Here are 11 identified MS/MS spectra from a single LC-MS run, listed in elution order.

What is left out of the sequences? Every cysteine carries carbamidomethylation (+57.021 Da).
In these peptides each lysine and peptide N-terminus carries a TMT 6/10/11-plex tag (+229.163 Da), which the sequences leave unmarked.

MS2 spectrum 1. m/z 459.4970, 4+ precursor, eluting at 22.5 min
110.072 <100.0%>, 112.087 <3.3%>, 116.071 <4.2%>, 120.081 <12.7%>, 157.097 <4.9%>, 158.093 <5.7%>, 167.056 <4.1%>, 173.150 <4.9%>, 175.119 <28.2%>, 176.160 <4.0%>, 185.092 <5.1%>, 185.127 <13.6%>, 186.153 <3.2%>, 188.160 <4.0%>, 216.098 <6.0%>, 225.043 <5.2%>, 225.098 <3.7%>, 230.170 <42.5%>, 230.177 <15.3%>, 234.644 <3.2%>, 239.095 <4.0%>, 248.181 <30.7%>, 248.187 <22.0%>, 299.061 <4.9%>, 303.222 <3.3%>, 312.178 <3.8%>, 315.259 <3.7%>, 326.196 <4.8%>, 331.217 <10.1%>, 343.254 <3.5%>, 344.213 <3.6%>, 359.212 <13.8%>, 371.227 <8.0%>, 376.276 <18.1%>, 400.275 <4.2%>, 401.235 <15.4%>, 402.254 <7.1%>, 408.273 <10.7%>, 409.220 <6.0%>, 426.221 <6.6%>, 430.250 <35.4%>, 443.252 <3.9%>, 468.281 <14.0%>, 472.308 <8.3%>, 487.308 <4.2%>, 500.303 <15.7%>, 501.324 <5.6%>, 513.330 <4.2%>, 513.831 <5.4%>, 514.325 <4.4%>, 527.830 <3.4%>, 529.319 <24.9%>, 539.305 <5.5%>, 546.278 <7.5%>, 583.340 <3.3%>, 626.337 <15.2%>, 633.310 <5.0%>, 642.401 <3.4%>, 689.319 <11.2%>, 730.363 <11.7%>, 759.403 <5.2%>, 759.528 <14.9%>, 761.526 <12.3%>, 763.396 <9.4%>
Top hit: EAVLSQSQHSLGGHR
Conf.: 99%
Explained intensity: 49% | Species: Homo sapiens | Measured neutral mass: 1833.959 Da
Peak assignments: 110.072 (imm(H)), 112.087 (imm(R-NH3)), 158.093 (y1-NH3), 175.119 (y1), 216.098 (int SQ), 225.098 (int HS), 230.170 (whole tag), 312.178 (y2), 331.217 (a1), 359.212 (b1), 371.227 (int AVLS), 402.254 (a2), 426.221 (y4), 430.250 (b2), 501.324 (a3), 529.319 (b3), 539.305 (y5), 626.337 (y6), 642.401 (b4), 763.396 (y7)

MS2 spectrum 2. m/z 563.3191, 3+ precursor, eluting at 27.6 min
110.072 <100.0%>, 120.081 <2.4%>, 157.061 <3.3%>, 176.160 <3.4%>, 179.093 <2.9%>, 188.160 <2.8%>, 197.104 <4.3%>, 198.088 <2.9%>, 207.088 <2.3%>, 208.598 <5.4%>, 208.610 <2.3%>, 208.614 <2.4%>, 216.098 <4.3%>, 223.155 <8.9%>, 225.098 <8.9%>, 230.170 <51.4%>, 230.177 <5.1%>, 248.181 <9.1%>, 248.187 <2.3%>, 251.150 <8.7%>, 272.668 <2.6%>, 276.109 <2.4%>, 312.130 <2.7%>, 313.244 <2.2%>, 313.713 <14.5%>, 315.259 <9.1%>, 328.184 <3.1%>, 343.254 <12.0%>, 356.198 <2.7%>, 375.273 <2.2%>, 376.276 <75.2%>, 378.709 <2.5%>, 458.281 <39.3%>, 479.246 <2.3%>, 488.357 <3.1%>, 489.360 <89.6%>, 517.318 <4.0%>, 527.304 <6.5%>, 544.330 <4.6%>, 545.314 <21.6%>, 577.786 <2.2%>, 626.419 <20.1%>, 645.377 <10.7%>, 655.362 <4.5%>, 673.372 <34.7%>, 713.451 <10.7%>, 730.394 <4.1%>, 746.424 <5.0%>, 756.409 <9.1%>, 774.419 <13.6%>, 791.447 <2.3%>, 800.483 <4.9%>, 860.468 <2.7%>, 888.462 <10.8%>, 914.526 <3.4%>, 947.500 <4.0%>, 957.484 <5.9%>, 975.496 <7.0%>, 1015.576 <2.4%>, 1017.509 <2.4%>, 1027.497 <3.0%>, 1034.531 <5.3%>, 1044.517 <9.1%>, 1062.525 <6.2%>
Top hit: IDSQTNSSHLK
Conf.: 99%
Explained intensity: 88% | Species: Homo sapiens | Measured neutral mass: 1686.935 Da
Peak assignments: 110.072 (imm(H)), 197.104 (int SH-CO), 198.088 (int SQ-H2O), 207.088 (int SH-H2O), 216.098 (int SQ), 223.155 (int HL-CO), 225.098 (int SH), 230.170 (whole tag), 251.150 (int HL), 312.130 (int SSH), 313.713 (y3^2), 315.259 (a1), 343.254 (b1), 376.276 (y1), 458.281 (b2), 489.360 (y2), 517.318 (a3), 527.304 (b3-H2O), 545.314 (b3), 626.419 (y3), 645.377 (a4), 655.362 (b4-H2O), 673.372 (b4), 713.451 (y4), 746.424 (a5), 756.409 (b5-H2O), 774.419 (b5), 800.483 (y5), 860.468 (a6), 888.462 (b6), 914.526 (y6), 947.500 (a7), 957.484 (b7-H2O), 975.496 (b7), 1015.576 (y7), 1034.531 (a8), 1044.517 (b8-H2O), 1062.525 (b8)

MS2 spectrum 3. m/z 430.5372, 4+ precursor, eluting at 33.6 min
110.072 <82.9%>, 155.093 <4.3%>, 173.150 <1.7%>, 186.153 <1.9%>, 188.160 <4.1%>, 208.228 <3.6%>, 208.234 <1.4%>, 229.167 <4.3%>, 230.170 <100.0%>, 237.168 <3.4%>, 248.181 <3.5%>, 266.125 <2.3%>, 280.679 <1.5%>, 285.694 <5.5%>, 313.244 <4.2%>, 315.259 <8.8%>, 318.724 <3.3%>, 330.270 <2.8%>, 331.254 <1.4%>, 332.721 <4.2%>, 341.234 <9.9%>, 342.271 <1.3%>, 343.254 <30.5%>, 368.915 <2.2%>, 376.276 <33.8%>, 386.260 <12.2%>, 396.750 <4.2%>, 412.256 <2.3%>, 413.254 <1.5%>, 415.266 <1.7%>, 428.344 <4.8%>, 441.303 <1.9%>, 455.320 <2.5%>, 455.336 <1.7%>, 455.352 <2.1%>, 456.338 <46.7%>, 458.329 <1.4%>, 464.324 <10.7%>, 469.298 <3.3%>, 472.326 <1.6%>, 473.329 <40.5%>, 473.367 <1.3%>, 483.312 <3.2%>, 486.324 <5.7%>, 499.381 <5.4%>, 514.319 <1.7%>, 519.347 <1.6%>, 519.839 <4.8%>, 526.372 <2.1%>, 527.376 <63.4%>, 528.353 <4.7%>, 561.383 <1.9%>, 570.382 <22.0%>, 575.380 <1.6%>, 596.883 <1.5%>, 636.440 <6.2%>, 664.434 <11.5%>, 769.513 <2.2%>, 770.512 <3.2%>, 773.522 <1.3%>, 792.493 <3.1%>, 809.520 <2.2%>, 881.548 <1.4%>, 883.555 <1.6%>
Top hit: LLAHQKPPK
Conf.: 99%
Explained intensity: 83% | Species: Homo sapiens | Measured neutral mass: 1718.120 Da
Peak assignments: 110.072 (imm(H)), 230.170 (whole tag), 237.168 (y2^2), 266.125 (int HQ), 285.694 (y3^2), 315.259 (a1), 332.721 (b4^2), 343.254 (b1), 376.276 (y1), 396.750 (b5^2), 428.344 (a2), 455.320 (y2-H2O), 456.338 (b2), 458.329 (int QK-CO), 464.324 (y4^2), 473.329 (y2), 486.324 (int QK), 499.381 (a3), 519.839 (y5-NH3^2), 527.376 (b3), 528.353 (y5^2), 570.382 (y3), 575.380 (b6^2), 596.883 (y6^2), 636.440 (a4), 664.434 (b4), 792.493 (b5)

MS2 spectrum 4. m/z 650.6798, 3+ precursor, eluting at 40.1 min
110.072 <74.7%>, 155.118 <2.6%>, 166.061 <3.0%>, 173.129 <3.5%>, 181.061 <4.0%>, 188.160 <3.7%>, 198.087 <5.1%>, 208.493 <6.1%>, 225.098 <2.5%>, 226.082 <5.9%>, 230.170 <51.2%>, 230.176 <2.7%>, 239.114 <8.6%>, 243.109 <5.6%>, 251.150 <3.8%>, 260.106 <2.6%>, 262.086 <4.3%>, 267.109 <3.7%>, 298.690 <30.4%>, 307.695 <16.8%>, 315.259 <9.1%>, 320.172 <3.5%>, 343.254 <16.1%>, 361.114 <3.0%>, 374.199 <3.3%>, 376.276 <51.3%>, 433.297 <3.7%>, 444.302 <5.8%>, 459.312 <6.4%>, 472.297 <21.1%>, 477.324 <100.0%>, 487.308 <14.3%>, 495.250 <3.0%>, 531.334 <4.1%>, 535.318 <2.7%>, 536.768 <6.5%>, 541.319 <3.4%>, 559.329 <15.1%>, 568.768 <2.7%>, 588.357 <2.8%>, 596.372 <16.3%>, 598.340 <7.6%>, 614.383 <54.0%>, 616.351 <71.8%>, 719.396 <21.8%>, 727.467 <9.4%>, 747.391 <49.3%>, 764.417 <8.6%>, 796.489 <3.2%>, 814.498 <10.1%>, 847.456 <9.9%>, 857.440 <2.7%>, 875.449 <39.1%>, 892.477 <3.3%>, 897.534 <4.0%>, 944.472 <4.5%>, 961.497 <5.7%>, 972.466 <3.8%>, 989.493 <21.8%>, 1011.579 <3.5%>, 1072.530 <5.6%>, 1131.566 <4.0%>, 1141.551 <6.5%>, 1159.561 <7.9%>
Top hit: LESGMQNM[+15.9949]SIHTK
Conf.: 99%
Explained intensity: 87% | Species: Homo sapiens | Measured neutral mass: 1949.018 Da
Peak assignments: 110.072 (imm(H)), 230.170 (whole tag), 239.114 (int HT), 243.109 (int QN), 251.150 (int IH), 260.106 (int MQ), 262.086 (int NM[+15.9949]), 298.690 (y3-H2O^2), 307.695 (y3^2), 315.259 (a1), 343.254 (b1), 376.276 (y1), 444.302 (a2), 459.312 (y2-H2O), 472.297 (b2), 477.324 (y2), 531.334 (a3), 541.319 (b3-H2O), 559.329 (b3), 588.357 (a4), 596.372 (y3-H2O), 598.340 (b4-H2O), 614.383 (y3), 616.351 (b4), 719.396 (a5), 727.467 (y4), 747.391 (b5), 796.489 (y5-H2O), 814.498 (y5), 847.456 (a6), 857.440 (b6-H2O), 875.449 (b6), 897.534 (y6-CH4SO), 961.497 (a7), 972.466 (b7-NH3), 989.493 (b7), 1011.579 (y7-CH4SO), 1072.530 (b8-CH4SO), 1159.561 (b9-CH4SO)

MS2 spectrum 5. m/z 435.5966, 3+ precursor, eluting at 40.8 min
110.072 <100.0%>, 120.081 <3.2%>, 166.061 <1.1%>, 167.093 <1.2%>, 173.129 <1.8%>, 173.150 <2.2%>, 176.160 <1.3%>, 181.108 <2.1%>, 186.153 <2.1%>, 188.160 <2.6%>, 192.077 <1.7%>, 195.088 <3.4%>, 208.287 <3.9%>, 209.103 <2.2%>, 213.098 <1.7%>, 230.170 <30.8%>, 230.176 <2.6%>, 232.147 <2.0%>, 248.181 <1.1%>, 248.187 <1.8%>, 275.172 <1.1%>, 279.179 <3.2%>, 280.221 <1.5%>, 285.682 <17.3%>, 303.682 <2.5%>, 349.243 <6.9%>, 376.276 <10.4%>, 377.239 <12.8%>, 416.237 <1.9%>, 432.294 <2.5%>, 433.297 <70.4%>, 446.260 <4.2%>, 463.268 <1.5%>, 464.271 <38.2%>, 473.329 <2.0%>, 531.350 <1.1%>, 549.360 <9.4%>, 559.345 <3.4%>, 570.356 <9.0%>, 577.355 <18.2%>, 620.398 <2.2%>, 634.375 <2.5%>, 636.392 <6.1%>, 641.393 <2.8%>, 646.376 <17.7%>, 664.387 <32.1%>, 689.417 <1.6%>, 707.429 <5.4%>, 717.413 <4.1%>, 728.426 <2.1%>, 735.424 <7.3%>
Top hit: FSISAHGK
Conf.: 99%
Explained intensity: 89% | Species: Homo sapiens | Measured neutral mass: 1303.768 Da
Peak assignments: 110.072 (imm(H)), 120.081 (imm(F)), 167.093 (int HG-CO), 181.108 (int AH-CO), 195.088 (int HG), 209.103 (int AH), 230.170 (whole tag), 285.682 (y3^2), 349.243 (a1), 376.276 (y1), 377.239 (b1), 433.297 (y2), 446.260 (b2-H2O), 464.271 (b2), 549.360 (a3), 559.345 (b3-H2O), 570.356 (y3), 577.355 (b3), 636.392 (a4), 641.393 (y4), 646.376 (b4-H2O), 664.387 (b4), 707.429 (a5), 717.413 (b5-H2O), 728.426 (y5), 735.424 (b5)

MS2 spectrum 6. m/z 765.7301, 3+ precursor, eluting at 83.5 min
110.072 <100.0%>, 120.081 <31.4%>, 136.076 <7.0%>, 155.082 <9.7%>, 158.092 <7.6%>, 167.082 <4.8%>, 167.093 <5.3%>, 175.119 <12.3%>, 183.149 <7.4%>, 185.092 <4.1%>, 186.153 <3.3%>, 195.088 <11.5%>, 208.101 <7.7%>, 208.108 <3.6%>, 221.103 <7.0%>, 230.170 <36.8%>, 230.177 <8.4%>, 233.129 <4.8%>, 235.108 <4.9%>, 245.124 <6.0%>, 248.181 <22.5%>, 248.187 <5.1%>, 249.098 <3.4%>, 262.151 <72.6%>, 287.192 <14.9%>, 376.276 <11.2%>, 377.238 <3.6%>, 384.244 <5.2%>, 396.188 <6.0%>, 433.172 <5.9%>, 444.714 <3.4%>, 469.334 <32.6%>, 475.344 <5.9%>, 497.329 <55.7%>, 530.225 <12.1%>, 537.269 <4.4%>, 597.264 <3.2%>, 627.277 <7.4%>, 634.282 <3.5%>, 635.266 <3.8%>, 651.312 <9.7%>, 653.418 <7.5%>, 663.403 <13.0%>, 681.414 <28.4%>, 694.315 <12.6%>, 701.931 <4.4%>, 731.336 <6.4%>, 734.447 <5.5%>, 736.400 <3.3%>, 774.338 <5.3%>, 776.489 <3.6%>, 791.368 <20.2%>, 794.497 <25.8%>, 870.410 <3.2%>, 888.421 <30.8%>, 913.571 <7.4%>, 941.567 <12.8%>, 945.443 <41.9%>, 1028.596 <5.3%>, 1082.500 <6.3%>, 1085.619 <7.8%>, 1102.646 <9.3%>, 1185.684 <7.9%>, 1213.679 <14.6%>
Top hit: GPIPSLFSGQHGPPPYGDSR
Conf.: 99%
Explained intensity: 83% | Species: Homo sapiens | Measured neutral mass: 2294.168 Da
Peak assignments: 110.072 (imm(H)), 120.081 (imm(F)), 136.076 (imm(Y)), 155.082 (int GP), 158.092 (y1-NH3), 167.082 (int PS-H2O), 167.093 (int HG-CO), 175.119 (y1), 185.092 (int PS), 195.088 (int HG), 230.170 (whole tag), 235.108 (int FS), 245.124 (y2-NH3), 262.151 (y2), 287.192 (b1), 384.244 (b2), 396.188 (y7^2), 433.172 (int PYGD), 444.714 (y8^2), 469.334 (a3), 497.329 (b3), 530.225 (int PPYGD), 597.264 (y5), 627.277 (int PPPYGD), 653.418 (a5), 663.403 (b5-H2O), 681.414 (b5), 694.315 (y6), 774.338 (y7-NH3), 776.489 (b6-H2O), 791.368 (y7), 794.497 (b6), 870.410 (y8-H2O), 888.421 (y8), 913.571 (a7), 941.567 (b7), 945.443 (y9), 1028.596 (b8), 1082.500 (y10), 1085.619 (b9), 1185.684 (a10), 1213.679 (b10)

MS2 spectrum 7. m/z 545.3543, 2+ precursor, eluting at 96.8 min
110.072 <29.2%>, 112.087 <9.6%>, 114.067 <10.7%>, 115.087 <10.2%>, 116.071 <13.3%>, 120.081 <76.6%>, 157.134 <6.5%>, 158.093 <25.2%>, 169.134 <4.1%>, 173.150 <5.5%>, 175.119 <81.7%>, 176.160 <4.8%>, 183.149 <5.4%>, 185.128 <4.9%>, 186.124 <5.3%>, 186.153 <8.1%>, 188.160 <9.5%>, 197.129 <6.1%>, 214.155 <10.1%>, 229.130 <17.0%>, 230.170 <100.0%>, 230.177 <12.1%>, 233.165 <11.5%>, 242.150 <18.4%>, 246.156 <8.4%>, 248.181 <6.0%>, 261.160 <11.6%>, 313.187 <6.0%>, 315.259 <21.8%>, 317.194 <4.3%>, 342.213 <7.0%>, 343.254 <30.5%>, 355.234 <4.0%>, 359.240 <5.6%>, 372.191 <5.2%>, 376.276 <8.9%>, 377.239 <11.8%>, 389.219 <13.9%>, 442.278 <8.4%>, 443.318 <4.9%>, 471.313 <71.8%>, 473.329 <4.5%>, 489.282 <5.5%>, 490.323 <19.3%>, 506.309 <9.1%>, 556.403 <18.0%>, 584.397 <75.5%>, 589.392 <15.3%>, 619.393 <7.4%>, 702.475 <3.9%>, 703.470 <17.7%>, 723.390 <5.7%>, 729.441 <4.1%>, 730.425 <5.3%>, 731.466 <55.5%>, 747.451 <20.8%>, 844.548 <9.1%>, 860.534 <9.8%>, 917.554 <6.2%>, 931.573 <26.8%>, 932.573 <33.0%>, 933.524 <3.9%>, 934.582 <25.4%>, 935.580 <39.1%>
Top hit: IQLFLAR
Conf.: 99%
Explained intensity: 67% | Species: Homo sapiens | Measured neutral mass: 1088.694 Da
Peak assignments: 112.087 (imm(R-NH3)), 120.081 (imm(F)), 157.134 (int LA-CO), 158.093 (y1-NH3), 175.119 (y1), 185.128 (int LA), 214.155 (int QL-CO), 229.130 (y2-NH3), 230.170 (whole tag), 233.165 (int LF-CO), 242.150 (int QL), 246.156 (y2), 261.160 (int LF), 315.259 (a1), 342.213 (y3-NH3), 343.254 (b1), 359.240 (y3), 389.219 (int QLF), 443.318 (a2), 471.313 (b2), 489.282 (y4-NH3), 506.309 (y4), 556.403 (a3), 584.397 (b3), 619.393 (y5), 703.470 (a4), 730.425 (y6-NH3), 731.466 (b4), 747.451 (y6), 844.548 (b5)

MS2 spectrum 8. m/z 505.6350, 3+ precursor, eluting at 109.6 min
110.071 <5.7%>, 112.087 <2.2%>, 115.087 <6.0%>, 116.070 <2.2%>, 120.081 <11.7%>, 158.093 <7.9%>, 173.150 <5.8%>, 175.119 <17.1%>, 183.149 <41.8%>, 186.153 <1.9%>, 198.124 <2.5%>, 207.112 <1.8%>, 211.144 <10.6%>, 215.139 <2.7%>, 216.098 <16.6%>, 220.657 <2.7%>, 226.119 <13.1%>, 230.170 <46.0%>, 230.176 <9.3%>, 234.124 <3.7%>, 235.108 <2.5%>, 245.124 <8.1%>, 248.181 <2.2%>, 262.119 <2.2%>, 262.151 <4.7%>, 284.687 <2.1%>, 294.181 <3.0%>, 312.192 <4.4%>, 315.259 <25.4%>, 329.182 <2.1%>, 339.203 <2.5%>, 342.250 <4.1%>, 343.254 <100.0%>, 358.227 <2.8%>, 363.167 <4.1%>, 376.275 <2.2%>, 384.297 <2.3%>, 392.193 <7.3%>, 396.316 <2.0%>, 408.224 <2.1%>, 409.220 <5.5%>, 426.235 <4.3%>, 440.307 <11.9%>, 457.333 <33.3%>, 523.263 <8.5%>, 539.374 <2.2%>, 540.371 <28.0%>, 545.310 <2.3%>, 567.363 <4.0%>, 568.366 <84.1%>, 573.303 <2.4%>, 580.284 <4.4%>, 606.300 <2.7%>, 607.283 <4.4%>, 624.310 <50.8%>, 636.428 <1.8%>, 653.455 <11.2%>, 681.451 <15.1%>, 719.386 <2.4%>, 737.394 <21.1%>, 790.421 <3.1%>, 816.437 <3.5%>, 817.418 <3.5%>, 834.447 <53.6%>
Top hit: LPQLPITNFSR
Conf.: 99%
Explained intensity: 86% | Species: Homo sapiens | Measured neutral mass: 1513.883 Da
Peak assignments: 112.087 (imm(R-NH3)), 120.081 (imm(F)), 158.093 (y1-NH3), 175.119 (y1), 183.149 (int LP-CO), 198.124 (int PQ-CO), 207.112 (int FS-CO), 211.144 (int LP), 215.139 (int IT), 216.098 (int TN), 226.119 (int PQ), 230.170 (whole tag), 234.124 (int NF-CO), 235.108 (int FS), 245.124 (y2-NH3), 262.119 (int NF), 262.151 (y2), 294.181 (int PIT-H2O), 312.192 (int PIT), 315.259 (a1), 329.182 (int ITN), 339.203 (int PQL), 343.254 (b1), 363.167 (int TNF), 392.193 (y3-NH3), 409.220 (y3), 426.235 (int PITN), 440.307 (b2), 523.263 (y4), 540.371 (a3), 568.366 (b3), 573.303 (int PITNF), 606.300 (y5-H2O), 607.283 (y5-NH3), 624.310 (y5), 653.455 (a4), 681.451 (b4), 719.386 (y6-H2O), 737.394 (y6), 816.437 (y7-H2O), 817.418 (y7-NH3), 834.447 (y7)

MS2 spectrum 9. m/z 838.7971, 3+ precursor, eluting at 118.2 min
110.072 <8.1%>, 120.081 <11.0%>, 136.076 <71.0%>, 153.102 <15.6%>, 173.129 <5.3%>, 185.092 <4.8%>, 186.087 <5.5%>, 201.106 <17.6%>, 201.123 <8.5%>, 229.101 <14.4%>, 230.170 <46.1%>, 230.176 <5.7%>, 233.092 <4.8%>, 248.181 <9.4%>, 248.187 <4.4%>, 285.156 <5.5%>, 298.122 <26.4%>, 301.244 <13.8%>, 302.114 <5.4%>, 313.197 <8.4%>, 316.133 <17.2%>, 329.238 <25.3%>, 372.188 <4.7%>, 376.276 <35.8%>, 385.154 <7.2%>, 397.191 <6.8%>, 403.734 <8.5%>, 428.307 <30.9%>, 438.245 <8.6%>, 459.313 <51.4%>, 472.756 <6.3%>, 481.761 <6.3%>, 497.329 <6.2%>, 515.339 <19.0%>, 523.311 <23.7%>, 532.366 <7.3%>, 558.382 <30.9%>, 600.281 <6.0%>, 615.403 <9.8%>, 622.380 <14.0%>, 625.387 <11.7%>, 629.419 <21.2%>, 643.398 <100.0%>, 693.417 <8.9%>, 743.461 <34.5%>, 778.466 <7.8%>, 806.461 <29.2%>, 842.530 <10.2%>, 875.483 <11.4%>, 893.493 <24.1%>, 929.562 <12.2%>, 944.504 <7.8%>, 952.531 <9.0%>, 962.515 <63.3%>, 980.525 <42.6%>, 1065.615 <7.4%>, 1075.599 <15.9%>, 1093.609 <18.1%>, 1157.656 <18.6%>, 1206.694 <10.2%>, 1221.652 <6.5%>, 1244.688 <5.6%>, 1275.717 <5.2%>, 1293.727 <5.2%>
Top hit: VVSQYSSLLSPMSVNAVM[+15.9949]K
Conf.: 99%
Explained intensity: 88% | Species: Homo sapiens | Measured neutral mass: 2513.369 Da
Peak assignments: 136.076 (imm(Y)), 173.129 (int SL-CO), 185.092 (int SP), 186.087 (int NA), 201.106 (int PM-CO), 201.123 (int SL), 229.101 (int PM), 230.170 (whole tag), 285.156 (int VNA), 298.122 (int SPM-H2O), 301.244 (a1), 316.133 (int SPM), 329.238 (b1), 372.188 (int SVNA), 376.276 (y1), 428.307 (b2), 459.313 (y2-CH4SO), 497.329 (b3-H2O), 515.339 (b3), 523.311 (y2), 558.382 (y3-CH4SO), 600.281 (int PMSVNA), 615.403 (a4), 622.380 (y3), 625.387 (b4-H2O), 629.419 (y4-CH4SO), 643.398 (b4), 693.417 (y4), 743.461 (y5-CH4SO), 778.466 (a5), 806.461 (b5), 842.530 (y6-CH4SO), 875.483 (b6-H2O), 893.493 (b6), 929.562 (y7-CH4SO), 952.531 (a7), 962.515 (b7-H2O), 980.525 (b7), 1065.615 (a8), 1075.599 (b8-H2O), 1093.609 (b8), 1157.656 (y9-CH4SO), 1206.694 (b9), 1221.652 (y9), 1244.688 (y10-CH4SO), 1275.717 (b10-H2O), 1293.727 (b10)

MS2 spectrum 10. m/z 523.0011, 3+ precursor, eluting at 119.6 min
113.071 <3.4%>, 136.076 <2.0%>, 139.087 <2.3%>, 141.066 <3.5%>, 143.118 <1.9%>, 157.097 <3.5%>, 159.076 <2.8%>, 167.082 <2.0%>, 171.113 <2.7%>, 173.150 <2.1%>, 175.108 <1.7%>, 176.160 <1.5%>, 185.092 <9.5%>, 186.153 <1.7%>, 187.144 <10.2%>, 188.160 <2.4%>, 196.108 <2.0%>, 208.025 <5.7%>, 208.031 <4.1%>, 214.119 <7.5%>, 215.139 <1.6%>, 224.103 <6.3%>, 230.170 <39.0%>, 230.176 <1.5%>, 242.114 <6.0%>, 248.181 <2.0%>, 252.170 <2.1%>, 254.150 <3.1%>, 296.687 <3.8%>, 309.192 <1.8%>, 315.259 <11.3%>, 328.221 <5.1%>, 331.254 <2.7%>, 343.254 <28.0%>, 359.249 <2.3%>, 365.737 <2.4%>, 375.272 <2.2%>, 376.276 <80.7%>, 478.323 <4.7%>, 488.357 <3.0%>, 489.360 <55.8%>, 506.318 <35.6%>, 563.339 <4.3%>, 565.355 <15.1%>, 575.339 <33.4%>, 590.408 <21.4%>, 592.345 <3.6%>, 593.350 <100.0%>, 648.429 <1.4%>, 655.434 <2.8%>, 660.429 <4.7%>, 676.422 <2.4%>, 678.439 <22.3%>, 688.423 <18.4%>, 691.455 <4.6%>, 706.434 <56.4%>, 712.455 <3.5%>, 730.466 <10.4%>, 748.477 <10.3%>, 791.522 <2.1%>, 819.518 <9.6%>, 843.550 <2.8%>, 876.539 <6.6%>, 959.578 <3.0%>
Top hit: LYSILGTTLK
Conf.: 99%
Explained intensity: 84% | Species: Homo sapiens | Measured neutral mass: 1565.981 Da
Peak assignments: 136.076 (imm(Y)), 141.066 (int GT-H2O), 143.118 (int LG-CO), 159.076 (int GT), 171.113 (int LG), 187.144 (int TL-CO), 215.139 (int TL), 230.170 (whole tag), 315.259 (a1), 343.254 (b1), 359.249 (y1-NH3), 365.737 (y5-H2O^2), 376.276 (y1), 478.323 (a2), 489.360 (y2), 506.318 (b2), 565.355 (a3), 575.339 (b3-H2O), 590.408 (y3), 593.350 (b3), 678.439 (a4), 688.423 (b4-H2O), 691.455 (y4), 706.434 (b4), 730.466 (y5-H2O), 748.477 (y5), 791.522 (a5), 819.518 (b5), 843.550 (y6-H2O), 876.539 (b6), 959.578 (b7-H2O)

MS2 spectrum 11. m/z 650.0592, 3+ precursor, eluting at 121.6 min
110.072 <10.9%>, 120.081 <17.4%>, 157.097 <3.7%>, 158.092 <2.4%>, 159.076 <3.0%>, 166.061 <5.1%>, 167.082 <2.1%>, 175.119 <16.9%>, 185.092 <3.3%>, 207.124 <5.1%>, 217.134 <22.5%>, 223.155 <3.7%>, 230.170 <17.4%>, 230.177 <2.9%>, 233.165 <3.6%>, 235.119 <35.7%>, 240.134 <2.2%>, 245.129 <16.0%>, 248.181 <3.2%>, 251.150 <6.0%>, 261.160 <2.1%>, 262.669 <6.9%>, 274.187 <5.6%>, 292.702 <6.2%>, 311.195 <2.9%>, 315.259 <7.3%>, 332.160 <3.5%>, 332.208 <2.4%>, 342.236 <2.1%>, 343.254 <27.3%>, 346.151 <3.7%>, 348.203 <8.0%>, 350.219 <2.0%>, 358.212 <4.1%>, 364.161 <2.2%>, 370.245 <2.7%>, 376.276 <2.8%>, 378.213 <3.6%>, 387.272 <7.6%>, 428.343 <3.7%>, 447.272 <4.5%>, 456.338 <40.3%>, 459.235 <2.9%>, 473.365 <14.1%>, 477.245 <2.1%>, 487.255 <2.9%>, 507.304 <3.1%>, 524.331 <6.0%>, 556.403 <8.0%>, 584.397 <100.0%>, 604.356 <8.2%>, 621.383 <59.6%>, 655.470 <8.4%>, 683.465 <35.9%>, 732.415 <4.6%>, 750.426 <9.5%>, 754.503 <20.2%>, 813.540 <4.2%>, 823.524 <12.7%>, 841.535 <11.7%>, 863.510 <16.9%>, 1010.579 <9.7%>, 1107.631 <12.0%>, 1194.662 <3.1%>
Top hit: LLQVASPFLEPHLVR
Conf.: 99%
Explained intensity: 93% | Species: Homo sapiens | Measured neutral mass: 1947.156 Da
Peak assignments: 110.072 (imm(H)), 120.081 (imm(F)), 157.097 (int SP-CO), 158.092 (y1-NH3), 159.076 (int AS), 167.082 (int SP-H2O), 175.119 (y1), 185.092 (int SP), 207.124 (int PH-CO), 217.134 (int PF-CO), 223.155 (int HL-CO), 230.170 (whole tag), 233.165 (int FL-CO), 235.119 (int PH), 245.129 (int PF), 251.150 (int HL), 261.160 (int FL), 262.669 (y4^2), 274.187 (y2), 311.195 (y5^2), 315.259 (a1), 332.160 (int SPF), 343.254 (b1), 346.151 (int EPH-H2O), 348.203 (int PHL), 350.219 (int HLV), 358.212 (int PFL), 364.161 (int EPH), 370.245 (y3-NH3), 387.272 (y3), 428.343 (a2), 447.272 (int PHLV), 456.338 (b2), 477.245 (int LEPH), 487.255 (int PFLE), 507.304 (y4-NH3), 524.331 (y4), 556.403 (a3), 584.397 (b3), 604.356 (y5-NH3), 621.383 (y5), 655.470 (a4), 683.465 (b4), 732.415 (y6-H2O), 750.426 (y6), 754.503 (b5), 813.540 (a6), 823.524 (b6-H2O), 841.535 (b6), 863.510 (y7), 1010.579 (y8), 1107.631 (y9), 1194.662 (y10)

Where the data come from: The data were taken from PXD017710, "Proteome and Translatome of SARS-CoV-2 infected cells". Source organism: Homo sapiens. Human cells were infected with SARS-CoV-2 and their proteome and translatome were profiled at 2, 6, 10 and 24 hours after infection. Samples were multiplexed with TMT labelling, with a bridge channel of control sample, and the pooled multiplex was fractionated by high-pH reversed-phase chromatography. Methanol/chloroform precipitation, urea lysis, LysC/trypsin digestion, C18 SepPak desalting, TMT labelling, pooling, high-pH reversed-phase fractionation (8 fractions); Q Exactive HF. The sample: run type: fraction series; material: cells; fraction: 8. Proteins were proteolysed with trypsin. Instrument = Q Exactive HF; fragmentation = HCD.